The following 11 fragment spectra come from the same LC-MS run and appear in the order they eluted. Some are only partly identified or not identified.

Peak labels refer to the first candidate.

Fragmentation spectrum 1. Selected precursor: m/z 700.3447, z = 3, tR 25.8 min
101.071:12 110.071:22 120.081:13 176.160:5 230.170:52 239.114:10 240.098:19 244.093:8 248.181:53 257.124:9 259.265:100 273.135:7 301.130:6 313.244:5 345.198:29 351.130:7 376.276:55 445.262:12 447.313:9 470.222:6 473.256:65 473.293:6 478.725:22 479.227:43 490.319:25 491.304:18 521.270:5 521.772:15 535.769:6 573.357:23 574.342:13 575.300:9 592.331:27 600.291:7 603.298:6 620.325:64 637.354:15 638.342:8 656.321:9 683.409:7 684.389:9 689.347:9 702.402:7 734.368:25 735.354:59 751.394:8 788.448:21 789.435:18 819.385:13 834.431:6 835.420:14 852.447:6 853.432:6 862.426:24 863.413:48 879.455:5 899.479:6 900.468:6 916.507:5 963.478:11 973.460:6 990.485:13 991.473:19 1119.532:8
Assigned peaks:
473.256: b2
620.325: b3
735.354: b4
376.276: y1
230.170: whole tag
863.413: b5
345.198: b1
592.331: a3
490.319: y2
573.357: y3-CH4SO
788.448: y5-CH4SO
991.473: b6
637.354: y3
835.420: y5-NH3
120.081: imm F
445.262: a2
101.071: imm Q
963.478: y6-NH3
257.124: int QQ
244.093: int N[Deamidated]Q
1119.532: b7
973.460: b6-H2O
603.298: b3-NH3
852.447: y5
473.293: y2-NH3
834.431: y5-H2O
916.507: y6-CH4SO
Possible sequences:
1. [TMT6plex]-DQFN[Deamidated]QQQQSQM[Oxidation]NK[TMT6plex], 0.65
2. [TMT6plex]-DQFNQ[Deamidated]QQQSQM[Oxidation]NK[TMT6plex], 0.15
3. [TMT6plex]-DQFNQQ[Deamidated]QQSQM[Oxidation]NK[TMT6plex], 0.10
4. [TMT6plex]-DQFNQQQ[Deamidated]QSQM[Oxidation]NK[TMT6plex], 0.10
The site of the modification is ambiguous.
Source protein: Spore coat protein F-like protein YhcQ (yhcQ, P54601)
Protein positions: 2-14

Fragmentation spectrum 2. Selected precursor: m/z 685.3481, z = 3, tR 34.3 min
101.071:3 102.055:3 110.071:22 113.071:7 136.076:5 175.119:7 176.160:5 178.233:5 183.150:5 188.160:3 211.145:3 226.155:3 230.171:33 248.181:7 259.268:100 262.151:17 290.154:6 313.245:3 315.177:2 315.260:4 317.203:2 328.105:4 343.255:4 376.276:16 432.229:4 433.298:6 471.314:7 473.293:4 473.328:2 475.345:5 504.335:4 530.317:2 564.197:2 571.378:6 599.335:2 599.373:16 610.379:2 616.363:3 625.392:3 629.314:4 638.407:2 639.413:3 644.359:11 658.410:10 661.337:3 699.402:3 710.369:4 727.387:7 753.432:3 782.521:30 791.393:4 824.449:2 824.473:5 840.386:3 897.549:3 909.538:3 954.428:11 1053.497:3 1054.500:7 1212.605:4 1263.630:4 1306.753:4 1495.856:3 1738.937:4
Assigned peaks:
230.171: whole tag
262.151: y2
644.359: b4
954.428: y8
175.119: y1
136.076: imm Y
473.293: b2
791.393: b5
1263.630: y11
1053.497: y9
616.363: a4
101.071: imm Q
840.386: y7
824.449: b6-CH4SO
530.317: b3
Possible sequences:
1. DK[TMT6plex]GNM[Oxidation]PLVNAQTYDSR, 0.90
Elemental formula: C83[13C]4H141N24[15N]O30S
Source protein: Uncharacterized protein YhbB (yhbB, O31589)
Protein positions: 266-281

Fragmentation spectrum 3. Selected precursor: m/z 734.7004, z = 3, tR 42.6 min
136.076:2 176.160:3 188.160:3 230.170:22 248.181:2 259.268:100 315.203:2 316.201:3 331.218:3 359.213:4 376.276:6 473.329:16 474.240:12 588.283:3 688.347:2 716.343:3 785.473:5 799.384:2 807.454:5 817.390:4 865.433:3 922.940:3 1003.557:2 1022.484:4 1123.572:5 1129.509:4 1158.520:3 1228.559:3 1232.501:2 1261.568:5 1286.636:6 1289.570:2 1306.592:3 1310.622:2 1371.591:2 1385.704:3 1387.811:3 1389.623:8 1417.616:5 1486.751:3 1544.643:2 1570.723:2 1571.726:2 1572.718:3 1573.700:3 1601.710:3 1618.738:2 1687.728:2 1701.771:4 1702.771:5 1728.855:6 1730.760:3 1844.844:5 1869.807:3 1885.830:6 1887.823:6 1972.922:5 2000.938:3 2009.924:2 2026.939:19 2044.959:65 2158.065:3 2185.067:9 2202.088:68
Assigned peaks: -
Possible sequences: no reliable match

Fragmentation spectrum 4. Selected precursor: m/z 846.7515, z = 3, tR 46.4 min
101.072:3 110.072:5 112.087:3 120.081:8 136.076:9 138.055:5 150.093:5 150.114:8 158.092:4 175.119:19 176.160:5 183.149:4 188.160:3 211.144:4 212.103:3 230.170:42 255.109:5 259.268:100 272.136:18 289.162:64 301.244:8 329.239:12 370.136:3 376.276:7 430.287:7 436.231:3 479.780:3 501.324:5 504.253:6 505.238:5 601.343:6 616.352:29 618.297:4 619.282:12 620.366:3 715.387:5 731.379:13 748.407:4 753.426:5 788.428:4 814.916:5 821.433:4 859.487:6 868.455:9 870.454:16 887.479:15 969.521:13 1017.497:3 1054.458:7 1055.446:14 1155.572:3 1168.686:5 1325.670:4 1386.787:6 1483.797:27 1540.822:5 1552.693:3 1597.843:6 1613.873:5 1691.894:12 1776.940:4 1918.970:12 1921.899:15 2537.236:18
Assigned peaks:
289.162: y2
230.170: whole tag
616.352: b4
1483.797: b12
175.119: y1
272.136: y2-NH3
870.454: b6-NH3
887.479: b6
1055.446: y9
731.379: b5
969.521: b7-NH3
619.282: y5
329.239: b1
136.076: imm Y
301.244: a1
430.287: b2
859.487: a6
505.238: y4
501.324: b3
1540.822: b13
183.149: int PL-CO
158.092: y1-NH3
821.433: b14++
211.144: int PL
112.087: imm R-NH3
1017.497: b17++
1552.693: y14
Possible sequences:
1. [TMT6plex]-VTADDRVPLATDGTYN[Deamidated]NTN[Deamidated]NR, 0.60
2. [TMT6plex]-VTADDRVPLATDGTYNNTN[Deamidated]NR selected as M+1, 0.30
3. [TMT6plex]-VTADDRVPLATDGTYNN[Deamidated]TN[Deamidated]NR, 0.05
Source protein: Sporulation cortex protein CoxA (coxA, P94446)
Protein positions: 84-104

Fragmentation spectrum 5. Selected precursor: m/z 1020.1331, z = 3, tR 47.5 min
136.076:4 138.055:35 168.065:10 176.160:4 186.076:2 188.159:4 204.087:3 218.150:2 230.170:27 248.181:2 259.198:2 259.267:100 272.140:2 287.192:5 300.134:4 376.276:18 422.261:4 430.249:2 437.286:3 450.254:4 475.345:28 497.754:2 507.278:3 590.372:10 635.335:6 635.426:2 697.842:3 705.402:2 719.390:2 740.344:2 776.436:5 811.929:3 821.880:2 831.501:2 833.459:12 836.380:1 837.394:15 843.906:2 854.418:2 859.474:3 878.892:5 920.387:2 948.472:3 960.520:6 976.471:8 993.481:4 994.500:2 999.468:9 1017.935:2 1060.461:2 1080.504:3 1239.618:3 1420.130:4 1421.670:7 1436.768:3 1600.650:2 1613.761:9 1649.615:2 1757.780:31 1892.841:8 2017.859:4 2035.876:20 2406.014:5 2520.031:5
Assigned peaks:
475.345: y2
230.170: whole tag
376.276: y1
837.394: b6
590.372: y3
976.471: b7-NH3
1421.670: b10
960.520: y7-CH4SO
635.335: b4
776.436: y5
287.192: b1
2520.031: b20-CH4SO
878.892: b13++
422.261: a2
450.254: b2
136.076: imm Y
859.474: y6-CH4SO
507.278: b3
1017.935: b15++
705.402: y4
259.198: a1
Possible sequences:
1. [TMT6plex]-GYGQSDRPW[Oxidation]EGYDYDTM[Oxidation]ADDVK[TMT6plex], 0.70
2. [TMT6plex]-GYGQSDRP[Oxidation]WEGYDYDTM[Oxidation]ADDVK[TMT6plex], 0.05
The site of the modification is ambiguous.

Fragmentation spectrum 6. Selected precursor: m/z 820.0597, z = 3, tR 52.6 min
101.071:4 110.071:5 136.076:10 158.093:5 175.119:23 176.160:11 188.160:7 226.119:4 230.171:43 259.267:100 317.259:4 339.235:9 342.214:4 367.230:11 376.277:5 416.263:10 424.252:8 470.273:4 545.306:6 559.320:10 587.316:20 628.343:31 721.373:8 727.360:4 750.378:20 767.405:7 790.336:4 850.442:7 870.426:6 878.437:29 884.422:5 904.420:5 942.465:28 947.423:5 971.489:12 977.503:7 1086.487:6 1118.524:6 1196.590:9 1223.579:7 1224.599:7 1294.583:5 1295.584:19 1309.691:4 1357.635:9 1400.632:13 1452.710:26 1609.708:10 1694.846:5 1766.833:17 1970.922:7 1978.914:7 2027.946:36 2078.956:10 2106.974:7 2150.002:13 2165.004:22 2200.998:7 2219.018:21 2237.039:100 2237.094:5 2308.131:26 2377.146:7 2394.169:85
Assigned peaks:
230.171: whole tag
2027.946: y17-CH4SO
628.343: y5-CH4SO
878.437: b5
942.465: y8-CH4SO
1452.710: b10
175.119: y1
587.316: b3
750.378: b4
1766.833: b13
367.230: b1
416.263: y3
559.320: a3
136.076: imm Y
339.235: a1
424.252: b2
850.442: a5
2106.974: b16-CH4SO
1970.922: y16-CH4SO
1978.914: b15-CH4SO
977.503: b6
545.306: y4
110.071: imm H
158.093: y1-NH3
790.336: y6-NH3
101.071: imm Q
Possible sequences:
1. [TMT6plex]-HGYYQVPQLDAQDM[Oxidation]EQLR + a sodium ion in place of a proton (+21.982 Da) (site open), 0.90
Source protein: Spore coat protein F-like protein YhcQ (yhcQ, P54601)
Protein positions: 177-194

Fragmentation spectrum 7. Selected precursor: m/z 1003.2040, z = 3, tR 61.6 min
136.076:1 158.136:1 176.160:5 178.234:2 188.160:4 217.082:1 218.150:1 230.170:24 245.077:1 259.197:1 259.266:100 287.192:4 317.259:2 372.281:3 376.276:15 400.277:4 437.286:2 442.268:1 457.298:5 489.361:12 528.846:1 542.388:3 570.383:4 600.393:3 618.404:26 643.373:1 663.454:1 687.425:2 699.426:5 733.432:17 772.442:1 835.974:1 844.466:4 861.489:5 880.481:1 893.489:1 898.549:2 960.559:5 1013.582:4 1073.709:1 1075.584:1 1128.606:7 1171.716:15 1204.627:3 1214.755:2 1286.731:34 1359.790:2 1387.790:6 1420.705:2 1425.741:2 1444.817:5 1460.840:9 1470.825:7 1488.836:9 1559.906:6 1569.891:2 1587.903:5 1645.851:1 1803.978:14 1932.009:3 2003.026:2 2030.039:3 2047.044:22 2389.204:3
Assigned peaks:
1286.731: b8
618.404: y3
230.170: whole tag
733.432: y4
376.276: y1
1171.716: b7
1803.978: b13
489.361: y2
1488.836: b10
1460.840: a10
1470.825: b10-H2O
1387.790: b9
1559.906: a11
457.298: b3
861.489: y5
1587.903: b11
960.559: y6
699.426: b5
844.466: y5-NH3
287.192: b1
570.383: b4
400.277: b2
372.281: a2
2030.039: b15-H2O
600.393: y3-H2O
542.388: a4
1204.627: y8
1359.790: a9
1569.891: b11-H2O
1420.705: y10
217.082: int DT
893.489: b13-H2O++
1075.584: y7
528.846: b6++
245.077: int DE
259.197: a1
835.974: b12-H2O++
Possible sequences:
1. [TMT6plex]-GLGIEK[TMT6plex]DDTTVTDEDVQN[Deamidated]ELK[TMT6plex], 0.99
Elemental formula: C120[13C]12H218N27[15N]3O48
Source protein: Trigger factor (tig, P80698)
Protein positions: 123-143

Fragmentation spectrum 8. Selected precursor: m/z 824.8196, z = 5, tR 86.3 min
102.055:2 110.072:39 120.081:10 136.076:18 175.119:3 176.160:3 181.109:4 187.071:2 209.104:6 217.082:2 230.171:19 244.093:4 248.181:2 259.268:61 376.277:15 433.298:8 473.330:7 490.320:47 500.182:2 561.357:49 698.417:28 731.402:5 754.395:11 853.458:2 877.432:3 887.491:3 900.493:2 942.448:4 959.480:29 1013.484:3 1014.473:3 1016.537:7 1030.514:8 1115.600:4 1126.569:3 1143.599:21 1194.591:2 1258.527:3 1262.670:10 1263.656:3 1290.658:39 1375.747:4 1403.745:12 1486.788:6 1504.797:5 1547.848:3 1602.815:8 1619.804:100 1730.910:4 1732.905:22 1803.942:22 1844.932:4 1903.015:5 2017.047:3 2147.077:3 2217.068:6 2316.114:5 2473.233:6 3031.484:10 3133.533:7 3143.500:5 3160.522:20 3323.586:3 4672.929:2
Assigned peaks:
561.357: y4
490.320: y3
1290.658: b9
110.072: imm H
959.480: b6
698.417: y5
1732.905: b13
1803.942: b14
1143.599: b8
3160.522: b25
230.171: whole tag
136.076: imm Y
376.277: y1
1403.745: b10
120.081: imm F
1262.670: a9
3031.484: b24
433.298: y2
1602.815: b12-NH3
1030.514: b7
209.104: int HA
1486.788: b11-H2O
3143.500: b25-NH3
1504.797: b11
1903.015: b15
244.093: int QD
1115.600: a8
1375.747: a10
1844.932: y14
1730.910: y13
181.109: int HA-CO
942.448: b6-NH3
1013.484: b7-NH3
2147.077: b17
3323.586: b26
1126.569: b8-NH3
102.055: imm E
217.082: int TD
1194.591: y19++
187.071: int DA
Possible sequences:
1. [TMT6plex]-ESNRQDALFITDLAVN[Deamidated]EENEERLNEYVHAGGK[TMT6plex], 0.45
2. [TMT6plex]-ESNRQDALFITDLAVNEEN[Deamidated]EERLNEYVHAGGK[TMT6plex], 0.25
3. [TMT6plex]-ESNRQDALFITDLAVNEENEERLNEYVHAGGK[TMT6plex] selected as M+1, 0.10
4. [TMT6plex]-ESNRQDALFITDLAVNEENEERLN[Deamidated]EYVHAGGK[TMT6plex], 0.05
The extra dalton could be deamidation or an isotope peak.
Source protein: Oligoribonuclease NrnB (nrnB, O31824)
Protein positions: 50-81

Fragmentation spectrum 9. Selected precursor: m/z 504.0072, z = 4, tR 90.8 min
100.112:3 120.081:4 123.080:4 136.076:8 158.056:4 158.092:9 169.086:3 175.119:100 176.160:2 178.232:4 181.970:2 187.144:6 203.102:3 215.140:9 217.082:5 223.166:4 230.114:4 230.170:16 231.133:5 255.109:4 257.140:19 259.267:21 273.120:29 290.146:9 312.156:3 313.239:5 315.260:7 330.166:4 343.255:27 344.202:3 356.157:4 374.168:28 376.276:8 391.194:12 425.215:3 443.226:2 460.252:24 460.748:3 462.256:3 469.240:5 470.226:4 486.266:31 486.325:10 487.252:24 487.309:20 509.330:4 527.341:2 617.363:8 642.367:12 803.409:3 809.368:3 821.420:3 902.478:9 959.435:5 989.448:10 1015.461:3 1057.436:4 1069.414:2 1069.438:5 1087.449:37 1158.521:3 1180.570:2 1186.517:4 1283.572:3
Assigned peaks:
175.119: y1
1087.449: b7
486.266: y4-H2O
273.120: y2-NH3
374.168: y3-NH3
343.255: b1
487.252: y4-NH3
230.170: whole tag
391.194: y3
642.367: b4
158.092: y1-NH3
215.140: int IT
290.146: y2
136.076: imm Y
617.363: y5
315.260: a1
187.144: int IT-CO
217.082: int TD
1069.438: b7-H2O
330.166: int ITD
1186.517: b8
509.330: b3-H2O
312.156: int ITD-H2O
1283.572: b9
1158.521: a8
527.341: b3
Possible sequences:
1. [TMT6plex]-LPSDEYDVPLLITDR and a calcium ion in place of two protons (+37.947 Da), position not fixed by the fragments, 0.90
Source protein: Laccase (cotA, P07788)
Protein positions: 184-198

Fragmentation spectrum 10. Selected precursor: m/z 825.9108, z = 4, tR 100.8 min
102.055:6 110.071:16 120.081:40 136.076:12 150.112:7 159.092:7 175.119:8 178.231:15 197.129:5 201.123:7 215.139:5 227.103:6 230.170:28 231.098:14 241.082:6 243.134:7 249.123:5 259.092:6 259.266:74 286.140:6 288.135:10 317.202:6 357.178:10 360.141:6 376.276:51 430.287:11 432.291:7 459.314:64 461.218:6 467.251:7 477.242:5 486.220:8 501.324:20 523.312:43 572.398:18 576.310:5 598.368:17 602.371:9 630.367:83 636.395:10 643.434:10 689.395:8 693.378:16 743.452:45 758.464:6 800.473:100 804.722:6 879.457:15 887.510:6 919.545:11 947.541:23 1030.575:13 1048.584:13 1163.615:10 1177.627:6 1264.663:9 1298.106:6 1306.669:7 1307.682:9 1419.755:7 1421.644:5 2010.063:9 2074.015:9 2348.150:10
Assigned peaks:
800.473: b6
630.367: b4
459.314: y2-CH4SO
376.276: y1
743.452: b5
523.312: y2
120.081: imm F
230.170: whole tag
947.541: b7
501.324: b3
572.398: y3-CH4SO
110.071: imm H
231.098: int TE
1048.584: b8
1030.575: b8-H2O
919.545: a7
430.287: b2
1163.615: y8-CH4SO
643.434: y4-CH4SO
636.395: y3
2074.015: b17
1264.663: y9-CH4SO
602.371: a4
1307.682: b10 isotope
1306.669: b10
243.134: int EI
1419.755: b11
467.251: y6-H2O++
758.464: y5-CH4SO
102.055: imm E
887.510: y6-CH4SO
317.202: b1
360.141: int TEE
241.082: int EE-H2O
1177.627: b9
259.092: int EE
215.139: int EI-CO
249.123: int FT
Possible sequences:
1. [TMT6plex]-SLAEIGFTEEIEETGHTFEEN[Deamidated]AIM[Oxidation]K[TMT6plex], 0.70
2. [TMT6plex]-SLAEIGFTEEIEETGHTFEENAIM[Oxidation]K[TMT6plex] selected as M+1, 0.15
The extra dalton could be deamidation or an isotope peak.
Source protein: dITP/XTP pyrophosphatase (ysnA, P94558)
Protein positions: 33-57

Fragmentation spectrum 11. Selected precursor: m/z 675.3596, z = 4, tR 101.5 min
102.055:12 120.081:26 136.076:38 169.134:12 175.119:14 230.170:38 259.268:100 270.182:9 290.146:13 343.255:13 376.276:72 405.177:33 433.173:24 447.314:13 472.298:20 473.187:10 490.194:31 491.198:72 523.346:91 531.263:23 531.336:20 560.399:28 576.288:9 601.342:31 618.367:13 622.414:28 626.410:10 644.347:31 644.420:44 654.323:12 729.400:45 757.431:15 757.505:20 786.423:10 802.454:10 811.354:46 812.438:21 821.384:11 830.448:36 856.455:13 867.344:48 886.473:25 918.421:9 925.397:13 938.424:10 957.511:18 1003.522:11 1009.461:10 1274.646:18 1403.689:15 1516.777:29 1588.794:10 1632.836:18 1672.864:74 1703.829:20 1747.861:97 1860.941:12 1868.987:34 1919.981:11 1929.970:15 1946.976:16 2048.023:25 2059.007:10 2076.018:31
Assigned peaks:
1747.861: b14
523.346: y2
1672.864: y13
376.276: y1
729.400: b4
230.170: whole tag
830.448: b5
1868.987: y15
601.342: b3
1516.777: y11
622.414: y3
120.081: imm F
886.473: y14++
812.438: b5-H2O
472.298: b2
1632.836: b13
1274.646: y9
1929.970: b16-H2O
1403.689: y10
343.255: b1
1860.941: b15
102.055: imm E
2059.007: b17-H2O
802.454: a5
270.182: int GVL
Possible sequences:
1. [TMT6plex]-IEEQTPVGVLEADDLSEVFK[TMT6plex], carrying a sodium ion in place of a proton (+21.982 Da) at an undetermined site, 0.90
Source protein: Spore coat protein B (cotB, P07789)
Protein positions: 154-173

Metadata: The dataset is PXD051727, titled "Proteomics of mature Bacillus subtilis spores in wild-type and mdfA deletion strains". Species of origin: Bacillus subtilis PY79. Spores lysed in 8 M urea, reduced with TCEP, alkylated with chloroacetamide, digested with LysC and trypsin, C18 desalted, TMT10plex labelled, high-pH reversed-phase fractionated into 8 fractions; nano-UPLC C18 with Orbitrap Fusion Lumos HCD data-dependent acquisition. Sample conditions: strain: PY79; material: mature spores; extract: high pH reversed-phase peptide fraction; fraction: 2. Enzyme used for proteolysis: trypsin.